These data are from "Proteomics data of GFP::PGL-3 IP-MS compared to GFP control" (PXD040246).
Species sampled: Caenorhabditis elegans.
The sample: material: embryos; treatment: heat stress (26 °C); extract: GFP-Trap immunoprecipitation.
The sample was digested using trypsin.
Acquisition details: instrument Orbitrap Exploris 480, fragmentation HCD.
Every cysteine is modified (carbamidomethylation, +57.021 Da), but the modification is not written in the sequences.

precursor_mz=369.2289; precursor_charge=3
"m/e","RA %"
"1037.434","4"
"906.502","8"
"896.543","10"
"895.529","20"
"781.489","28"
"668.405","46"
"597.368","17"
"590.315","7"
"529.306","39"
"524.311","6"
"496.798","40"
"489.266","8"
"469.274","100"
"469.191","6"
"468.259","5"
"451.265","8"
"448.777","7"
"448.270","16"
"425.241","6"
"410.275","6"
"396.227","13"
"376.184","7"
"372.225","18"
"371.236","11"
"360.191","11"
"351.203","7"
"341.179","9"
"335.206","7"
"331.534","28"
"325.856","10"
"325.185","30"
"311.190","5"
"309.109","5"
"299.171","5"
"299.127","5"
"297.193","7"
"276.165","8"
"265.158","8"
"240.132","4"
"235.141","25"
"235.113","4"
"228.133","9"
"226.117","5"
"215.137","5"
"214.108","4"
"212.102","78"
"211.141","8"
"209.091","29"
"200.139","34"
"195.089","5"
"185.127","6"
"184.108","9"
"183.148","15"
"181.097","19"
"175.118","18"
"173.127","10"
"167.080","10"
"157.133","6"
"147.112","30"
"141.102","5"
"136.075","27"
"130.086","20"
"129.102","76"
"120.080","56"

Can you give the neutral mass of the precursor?
With 1.00728 as the proton mass, (m/z − 1.00728) × 3 = 1104.665 Da.

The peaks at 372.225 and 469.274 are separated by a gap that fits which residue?
Gap: 97.049 | Match: proline (P) | Residue mass: 97.053

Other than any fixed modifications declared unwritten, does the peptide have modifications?
No.

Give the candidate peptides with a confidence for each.
LPNIAKPPQK (confident, 99%)

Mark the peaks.
y1-H2O = 129.102, y1-NH3 = 130.086, y1 = 147.112, a2 = 183.148, b2 = 211.141, y4^2 = 235.141, a3 = 297.193, int(NIA) = 299.171, b3 = 325.185, y9^3 = 331.534, y3 = 372.225, int(IAKP) = 410.275, y8^2 = 448.270, y4-H2O = 451.265, y4 = 469.274, y9^2 = 496.798, y5 = 597.368, y6 = 668.405, y7 = 781.489, y8 = 895.529